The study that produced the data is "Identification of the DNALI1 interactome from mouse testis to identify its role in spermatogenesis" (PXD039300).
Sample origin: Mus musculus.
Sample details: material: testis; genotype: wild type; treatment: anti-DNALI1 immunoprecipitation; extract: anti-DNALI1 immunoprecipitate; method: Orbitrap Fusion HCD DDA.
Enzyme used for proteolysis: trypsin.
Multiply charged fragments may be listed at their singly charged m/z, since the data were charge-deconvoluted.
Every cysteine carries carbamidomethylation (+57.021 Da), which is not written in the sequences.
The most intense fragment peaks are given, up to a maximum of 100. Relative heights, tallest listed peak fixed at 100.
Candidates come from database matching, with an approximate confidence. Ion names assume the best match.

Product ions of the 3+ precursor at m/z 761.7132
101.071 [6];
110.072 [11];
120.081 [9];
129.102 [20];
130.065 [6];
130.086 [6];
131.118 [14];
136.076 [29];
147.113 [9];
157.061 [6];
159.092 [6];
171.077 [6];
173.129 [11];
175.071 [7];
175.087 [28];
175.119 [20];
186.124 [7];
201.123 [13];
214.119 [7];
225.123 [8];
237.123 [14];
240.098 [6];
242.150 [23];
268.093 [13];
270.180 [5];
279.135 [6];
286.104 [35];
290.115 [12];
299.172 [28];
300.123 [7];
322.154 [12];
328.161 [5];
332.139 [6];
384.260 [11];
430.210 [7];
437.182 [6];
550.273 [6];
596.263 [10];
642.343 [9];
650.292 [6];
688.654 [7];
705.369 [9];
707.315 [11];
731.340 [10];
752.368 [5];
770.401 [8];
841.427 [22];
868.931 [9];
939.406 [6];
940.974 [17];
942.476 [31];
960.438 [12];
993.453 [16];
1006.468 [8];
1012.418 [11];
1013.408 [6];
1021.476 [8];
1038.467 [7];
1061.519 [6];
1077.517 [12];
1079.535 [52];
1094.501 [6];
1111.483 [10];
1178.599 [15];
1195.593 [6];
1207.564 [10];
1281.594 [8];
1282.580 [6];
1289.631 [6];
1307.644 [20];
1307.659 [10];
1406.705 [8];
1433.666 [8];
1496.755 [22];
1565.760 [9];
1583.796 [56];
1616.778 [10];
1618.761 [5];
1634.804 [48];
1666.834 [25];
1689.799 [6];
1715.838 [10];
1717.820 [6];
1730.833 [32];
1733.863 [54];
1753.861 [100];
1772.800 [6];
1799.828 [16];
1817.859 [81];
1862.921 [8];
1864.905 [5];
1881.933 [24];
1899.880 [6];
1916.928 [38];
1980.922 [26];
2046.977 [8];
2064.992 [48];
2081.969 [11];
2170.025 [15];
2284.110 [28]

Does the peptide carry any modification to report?
Yes, the peptide bears oxidation on W3.

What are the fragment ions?
imm. Q: 101.071
imm. H: 110.072
imm. F: 120.081
imm. W: 159.092
a2: 173.129
y1: 175.119
b2: 201.123
internal-VNN: 328.161
internal-SW[Oxidation]F: 437.182
b4: 550.273
y6-H2O: 752.368
y6: 770.401
y7: 841.427
y16^2: 940.974
y8: 942.476
y9-H2O: 1061.519
y9: 1079.535
y10: 1178.599
y11-H2O: 1289.631
y11: 1307.644
y12: 1406.705
y14-H2O: 1616.778
y14: 1634.804
y15-H2O: 1715.838
y15: 1733.863
y16-H2O: 1862.921
y17-H2O: 2064.992
y18: 2170.025

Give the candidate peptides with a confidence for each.
ISW[Oxidation]FVNNVEVHTAQTQTHR
Estimated probability: 0.90
Runners-up: -

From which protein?
Immunoglobulin heavy constant gamma 2A (Ighg2a, P01865), residues 157 to 175 (not unique: other genes encoding it, 9).